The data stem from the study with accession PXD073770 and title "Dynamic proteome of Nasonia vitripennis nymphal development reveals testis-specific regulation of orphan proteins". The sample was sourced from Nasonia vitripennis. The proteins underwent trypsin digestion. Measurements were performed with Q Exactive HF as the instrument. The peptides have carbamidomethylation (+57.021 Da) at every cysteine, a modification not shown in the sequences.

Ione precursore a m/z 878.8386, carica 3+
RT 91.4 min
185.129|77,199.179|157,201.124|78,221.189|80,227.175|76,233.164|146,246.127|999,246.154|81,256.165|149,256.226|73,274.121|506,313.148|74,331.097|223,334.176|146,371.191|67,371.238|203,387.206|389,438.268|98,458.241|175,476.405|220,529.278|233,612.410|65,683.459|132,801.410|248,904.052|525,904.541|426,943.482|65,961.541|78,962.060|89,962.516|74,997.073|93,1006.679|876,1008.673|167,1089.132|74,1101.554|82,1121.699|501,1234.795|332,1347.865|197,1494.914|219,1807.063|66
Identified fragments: [(371.238, "y3+ +PVR"), (612.410, "y5+ +LK"), (683.459, "y6+ +A"), (1006.679, "y9+ +PLL"), (1121.699, "y10+ +D"), (1234.795, "y11+ +L"), (1347.865, "y12+ +L"), (1494.914, "y13+ +F"), (1807.063, "y16+ +PNT"), (904.052, "y16++"), (961.541, "y17++ +D"), (997.073, "y18++ +A"), (1089.132, "y20++ +AL"), (274.121, "b2+ +CI"), (387.206, "b3+ +L"), (458.241, "b4+ +A"), (529.278, "b5+ +A"), (246.127, "a2+"), (185.129, "LA internal"), (199.179, "IL-CO internal"), (227.175, "IL internal"), (256.165, "LAA internal"), (313.148, "PNT internal"), (371.191, "ALAD internal")]
Likeliest peptide: CILAALADPNTFLLDPLLALKPVR
Match probability: 99%
Lower-ranked matches: none found
Modified residues: only the fixed ones | Elemental formula: C122H204N30O32S | Precursor mass error: -1.5 ppm | Backbone bonds with an ion: 15 of 23 | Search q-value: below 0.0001 | Source protein: Eukaryotic translation initiation factor 3 subunit M (100114669, A0A7M7LIV1) | Residues: 209-232